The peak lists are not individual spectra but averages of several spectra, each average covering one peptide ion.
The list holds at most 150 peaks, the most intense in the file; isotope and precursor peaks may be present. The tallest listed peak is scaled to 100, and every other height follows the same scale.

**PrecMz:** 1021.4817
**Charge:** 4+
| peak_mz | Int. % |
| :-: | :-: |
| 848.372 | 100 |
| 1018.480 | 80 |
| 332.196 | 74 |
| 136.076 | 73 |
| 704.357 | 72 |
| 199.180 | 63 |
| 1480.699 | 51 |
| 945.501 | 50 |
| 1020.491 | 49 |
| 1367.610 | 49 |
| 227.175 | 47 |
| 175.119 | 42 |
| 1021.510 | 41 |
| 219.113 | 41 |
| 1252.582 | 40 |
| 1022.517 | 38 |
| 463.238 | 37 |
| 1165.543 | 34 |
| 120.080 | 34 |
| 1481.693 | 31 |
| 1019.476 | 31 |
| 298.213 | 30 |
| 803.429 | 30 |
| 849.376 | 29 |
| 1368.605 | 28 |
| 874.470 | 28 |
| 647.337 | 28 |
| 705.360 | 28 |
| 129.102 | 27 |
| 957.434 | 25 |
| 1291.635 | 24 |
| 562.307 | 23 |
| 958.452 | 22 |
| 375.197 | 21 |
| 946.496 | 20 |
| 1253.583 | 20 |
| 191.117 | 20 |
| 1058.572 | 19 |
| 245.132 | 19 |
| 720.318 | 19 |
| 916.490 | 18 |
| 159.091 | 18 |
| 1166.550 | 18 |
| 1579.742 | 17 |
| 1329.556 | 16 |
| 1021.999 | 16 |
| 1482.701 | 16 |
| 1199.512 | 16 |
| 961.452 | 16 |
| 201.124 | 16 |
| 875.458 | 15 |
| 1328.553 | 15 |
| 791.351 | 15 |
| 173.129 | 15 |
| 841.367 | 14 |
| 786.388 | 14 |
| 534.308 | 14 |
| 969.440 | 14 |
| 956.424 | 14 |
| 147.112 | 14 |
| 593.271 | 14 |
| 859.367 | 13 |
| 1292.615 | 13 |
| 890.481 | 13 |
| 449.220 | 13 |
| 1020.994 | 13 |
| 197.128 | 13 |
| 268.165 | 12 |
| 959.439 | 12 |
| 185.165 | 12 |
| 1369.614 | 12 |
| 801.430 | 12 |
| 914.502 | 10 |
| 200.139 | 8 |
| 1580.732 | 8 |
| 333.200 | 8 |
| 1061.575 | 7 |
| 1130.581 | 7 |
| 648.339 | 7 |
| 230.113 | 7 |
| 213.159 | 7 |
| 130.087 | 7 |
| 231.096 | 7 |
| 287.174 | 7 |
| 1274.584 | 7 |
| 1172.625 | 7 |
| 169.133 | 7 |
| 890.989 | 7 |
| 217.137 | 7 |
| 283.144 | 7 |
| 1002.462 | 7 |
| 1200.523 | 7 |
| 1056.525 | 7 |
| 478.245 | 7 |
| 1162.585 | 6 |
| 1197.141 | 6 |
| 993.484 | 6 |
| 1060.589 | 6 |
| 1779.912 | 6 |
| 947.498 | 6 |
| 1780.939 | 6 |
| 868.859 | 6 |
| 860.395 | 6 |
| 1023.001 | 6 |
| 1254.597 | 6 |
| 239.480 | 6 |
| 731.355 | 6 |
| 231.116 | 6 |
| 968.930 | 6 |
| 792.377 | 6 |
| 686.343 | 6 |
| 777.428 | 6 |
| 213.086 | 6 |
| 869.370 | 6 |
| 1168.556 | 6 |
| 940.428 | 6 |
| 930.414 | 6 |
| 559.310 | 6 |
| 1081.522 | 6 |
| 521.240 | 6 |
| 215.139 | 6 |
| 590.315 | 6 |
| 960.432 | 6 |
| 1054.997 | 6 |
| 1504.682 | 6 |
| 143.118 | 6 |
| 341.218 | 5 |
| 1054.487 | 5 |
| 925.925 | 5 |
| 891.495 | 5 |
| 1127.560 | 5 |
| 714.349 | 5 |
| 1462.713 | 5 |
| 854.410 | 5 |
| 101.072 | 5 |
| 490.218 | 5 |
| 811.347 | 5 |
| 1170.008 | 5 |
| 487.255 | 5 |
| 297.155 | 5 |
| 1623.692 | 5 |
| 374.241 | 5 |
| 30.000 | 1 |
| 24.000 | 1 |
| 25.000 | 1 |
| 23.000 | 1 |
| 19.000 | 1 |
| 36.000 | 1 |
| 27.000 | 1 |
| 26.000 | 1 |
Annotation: 147.112: y1, 374.241: y3, 245.132: y4^2, 590.315: y5, 647.337: y6, 704.357: y7, 803.429: y8, 874.470: y9, 945.501: y10, 1058.572: y11, 875.458: y17^2, 859.367: b7, 958.452: b8, 129.102: y1-H2O, 130.087: y1-NH3, 686.343: y7-H2O, 786.388: y8-NH3, 841.367: b7-H2O, 940.428: b8-H2O, 521.240: b9-H2O^2, 1504.682: b27-NH3^2, 101.072: imm(Q), 136.076: imm(Y), 648.339: y6 13C, 705.360: y7 13C, 946.496: y10 13C, 947.498: y10 13C2
Match: EDKEDEIVTEEANSNTEEGLTQLATN[+0.9840]YIAAVGGTDNLK (confidence 0.45); or EDKEDEIVTEEAN[+0.9840]SNTEEGLTQLATNYIAAVGGTDNLK (confidence 0.25); or EDKEDEIVTEEANSN[+0.9840]TEEGLTQLATNYIAAVGGTDNLK (confidence 0.20)
Source protein: PTS system N-acetylglucosamine-specific EIICBA component (nagE, P09323) | Protein positions: 370-407 | Species: Escherichia coli

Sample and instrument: Sample organism: Escherichia coli. Precursor fragmentation: HCD.